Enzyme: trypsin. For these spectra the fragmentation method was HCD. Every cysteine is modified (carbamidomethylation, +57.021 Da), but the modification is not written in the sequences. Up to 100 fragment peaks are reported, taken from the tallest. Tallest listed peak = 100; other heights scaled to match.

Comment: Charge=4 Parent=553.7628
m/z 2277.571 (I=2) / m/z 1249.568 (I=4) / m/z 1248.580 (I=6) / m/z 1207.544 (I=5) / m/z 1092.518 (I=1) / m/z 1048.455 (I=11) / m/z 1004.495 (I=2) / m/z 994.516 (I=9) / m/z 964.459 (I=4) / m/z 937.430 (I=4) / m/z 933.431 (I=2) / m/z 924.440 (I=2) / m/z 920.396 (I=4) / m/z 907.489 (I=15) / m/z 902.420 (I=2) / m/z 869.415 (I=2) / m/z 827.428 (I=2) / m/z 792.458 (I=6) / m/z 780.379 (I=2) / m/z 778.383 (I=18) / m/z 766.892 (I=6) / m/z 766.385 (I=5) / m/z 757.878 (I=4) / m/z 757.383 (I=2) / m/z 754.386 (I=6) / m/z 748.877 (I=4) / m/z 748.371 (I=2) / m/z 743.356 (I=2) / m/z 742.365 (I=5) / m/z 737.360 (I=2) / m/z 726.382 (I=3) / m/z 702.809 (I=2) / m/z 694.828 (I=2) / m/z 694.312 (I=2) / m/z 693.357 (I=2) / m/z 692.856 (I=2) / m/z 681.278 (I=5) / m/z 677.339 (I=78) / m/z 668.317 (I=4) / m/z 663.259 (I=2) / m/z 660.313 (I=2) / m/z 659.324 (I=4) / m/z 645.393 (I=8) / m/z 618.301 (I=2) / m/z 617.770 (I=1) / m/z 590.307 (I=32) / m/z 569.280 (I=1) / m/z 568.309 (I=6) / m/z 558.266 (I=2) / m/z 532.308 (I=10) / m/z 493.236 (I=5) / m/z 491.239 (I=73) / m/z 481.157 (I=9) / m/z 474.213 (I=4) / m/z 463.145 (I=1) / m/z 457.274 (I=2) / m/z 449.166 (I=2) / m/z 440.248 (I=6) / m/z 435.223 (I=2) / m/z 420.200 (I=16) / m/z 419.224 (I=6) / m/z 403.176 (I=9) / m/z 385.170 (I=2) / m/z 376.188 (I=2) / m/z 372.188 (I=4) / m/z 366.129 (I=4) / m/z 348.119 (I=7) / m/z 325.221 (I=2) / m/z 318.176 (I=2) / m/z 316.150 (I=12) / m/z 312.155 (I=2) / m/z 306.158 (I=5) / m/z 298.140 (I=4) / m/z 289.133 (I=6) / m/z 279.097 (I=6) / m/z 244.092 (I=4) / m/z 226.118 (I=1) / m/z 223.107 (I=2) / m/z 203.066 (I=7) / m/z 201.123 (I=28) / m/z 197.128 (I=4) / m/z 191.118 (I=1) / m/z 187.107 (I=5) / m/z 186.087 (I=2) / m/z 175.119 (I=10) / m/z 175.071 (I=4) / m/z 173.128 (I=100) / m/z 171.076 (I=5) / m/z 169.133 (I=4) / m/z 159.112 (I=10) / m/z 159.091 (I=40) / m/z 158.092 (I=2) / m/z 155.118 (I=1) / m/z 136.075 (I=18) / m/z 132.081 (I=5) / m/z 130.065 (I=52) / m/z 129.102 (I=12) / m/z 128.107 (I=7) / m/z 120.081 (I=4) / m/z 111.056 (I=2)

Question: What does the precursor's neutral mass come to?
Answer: Taking the proton mass 1.00728 off the m/z and then multiplying by 4 gives 2211.022 Da.

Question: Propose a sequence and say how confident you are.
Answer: {"TVDSYDPVKDQWTSVANMR": "99%"}

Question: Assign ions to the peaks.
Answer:
m/z 173.128: a2
m/z 677.339: y6
m/z 491.239: y4
m/z 159.091: immonium W
m/z 590.307: y5
m/z 201.123: b2
m/z 778.383: y7
m/z 136.075: immonium Y
m/z 420.200: y3
m/z 316.150: b3
m/z 159.112: internal SV-CO
m/z 175.119: y1
m/z 403.176: b4
m/z 481.157: internal DSYD
m/z 203.066: internal DS
m/z 348.119: internal DSY-H2O
m/z 754.386: internal PVKDQW
m/z 279.097: internal YD
m/z 1248.580: b11
m/z 766.892: y13²⁺ iso1
m/z 568.309: internal PVKDQ
m/z 289.133: y2-NH3
m/z 440.248: internal DPVK
m/z 1207.544: y10
m/z 306.158: y2
m/z 681.278: b6
m/z 766.385: y13²⁺
m/z 187.107: internal SV
m/z 668.317: y11²⁺
m/z 659.324: y6-H2O
m/z 175.071: internal DS-CO
m/z 169.133: internal PV-CO
m/z 244.092: internal DQ
m/z 197.128: internal PV
m/z 964.459: y8
m/z 366.129: internal DSY
m/z 474.213: y4-NH3
m/z 298.140: b3-H2O
m/z 757.878: y13-NH3²⁺
m/z 372.188: internal KDQ
m/z 325.221: internal PVK
m/z 660.313: y6-NH3
m/z 158.092: y1-NH3
m/z 186.087: internal AN
m/z 312.155: internal DPV
m/z 385.170: b4-H2O
m/z 663.259: b6-H2O
m/z 757.383: y13-H2O²⁺
m/z 558.266: internal KDQW
m/z 1092.518: y9

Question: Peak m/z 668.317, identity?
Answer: m/z 668.317, ion y11²⁺, the last 11 residues (KDQWTSVANMR), charge 2+.

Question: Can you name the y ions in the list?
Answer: y1, y2, y3, y4, y5, y6, y7, y8, y9, y10, y11 and y13.

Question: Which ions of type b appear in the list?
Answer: b2, b3, b4, b6 and b11.